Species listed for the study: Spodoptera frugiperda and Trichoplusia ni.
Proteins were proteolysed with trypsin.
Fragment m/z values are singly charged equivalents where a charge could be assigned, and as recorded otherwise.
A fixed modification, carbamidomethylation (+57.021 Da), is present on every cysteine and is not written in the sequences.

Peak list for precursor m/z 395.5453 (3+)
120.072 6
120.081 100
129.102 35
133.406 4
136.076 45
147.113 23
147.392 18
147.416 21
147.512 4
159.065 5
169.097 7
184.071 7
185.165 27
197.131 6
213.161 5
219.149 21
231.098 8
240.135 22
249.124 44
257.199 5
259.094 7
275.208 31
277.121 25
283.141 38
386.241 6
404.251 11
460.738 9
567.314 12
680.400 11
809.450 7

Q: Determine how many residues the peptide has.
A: The peptide is 9 residues long.

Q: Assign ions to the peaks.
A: {"imm. F": 120.081, "y1-H2O+": 129.102, "imm. Y": 136.076, "y1+": 147.113, "a2+": 219.149, "internal-EE-CO": 231.098, "internal-FE-CO": 249.124, "y2-H2O+": 257.199, "internal-EE": 259.094, "y2+": 275.208, "internal-FE": 277.121, "y3-H2O+": 386.241, "y3+": 404.251, "y7-H2O++": 460.738, "y4+": 567.314, "y5+": 680.400, "y6+": 809.450}

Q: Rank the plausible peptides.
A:
1. VFEELYEKK, probability 0.99

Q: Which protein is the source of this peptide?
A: Carboxylic ester hydrolase (LOC113497045, A0A7E5VVH3, Trichoplusia ni), residues 519 to 527.